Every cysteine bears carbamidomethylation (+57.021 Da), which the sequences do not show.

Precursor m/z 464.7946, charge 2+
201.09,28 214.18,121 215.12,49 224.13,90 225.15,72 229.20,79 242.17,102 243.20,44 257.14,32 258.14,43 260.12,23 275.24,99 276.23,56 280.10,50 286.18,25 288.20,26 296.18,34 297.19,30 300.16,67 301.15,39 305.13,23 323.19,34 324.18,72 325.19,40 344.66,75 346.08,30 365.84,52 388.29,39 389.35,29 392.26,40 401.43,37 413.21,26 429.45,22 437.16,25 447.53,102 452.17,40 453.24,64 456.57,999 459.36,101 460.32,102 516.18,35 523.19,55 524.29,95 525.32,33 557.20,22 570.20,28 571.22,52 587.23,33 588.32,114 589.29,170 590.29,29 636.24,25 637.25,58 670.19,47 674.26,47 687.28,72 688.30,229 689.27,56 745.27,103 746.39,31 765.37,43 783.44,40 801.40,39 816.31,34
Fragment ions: 275.24 -> y2 +KK, 388.29 -> y3 +L, 459.36 -> y4 +A, 588.32 -> y5 +E, 242.17 -> b2 +QL, 224.13 -> b2-H2O, 323.19 -> b3-H2O, 324.18 -> b3-NH3, 452.17 -> b4-H2O, 453.24 -> b4-NH3, 524.29 -> b5-NH3, 214.18 -> a2, 525.32 -> b5-NH3 M+1
Candidate peptides: {"QLVEALKK": 0.99}
Chemical formula: C42H77N11O12
Calculated mass: 927.5753 Da
Error: -0.7 ppm
Share of listed intensity explained: 22%
Bonds covered: 5 of 7
Protein match: Protein GrpE (grpE, P15874)
Protein positions: 122-129

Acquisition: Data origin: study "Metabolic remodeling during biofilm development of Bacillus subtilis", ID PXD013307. Material from Bacillus subtilis subsp. subtilis NCIB 3610 = ATCC 6051 = DSM 10 was analysed. The sample: strain: NCIB 3610; material: pellicle biofilm cells; time: 32 h. The peptides result from digestion with trypsin. Precursor fragmentation: HCD. Fragment tolerance: 0.5 m/z.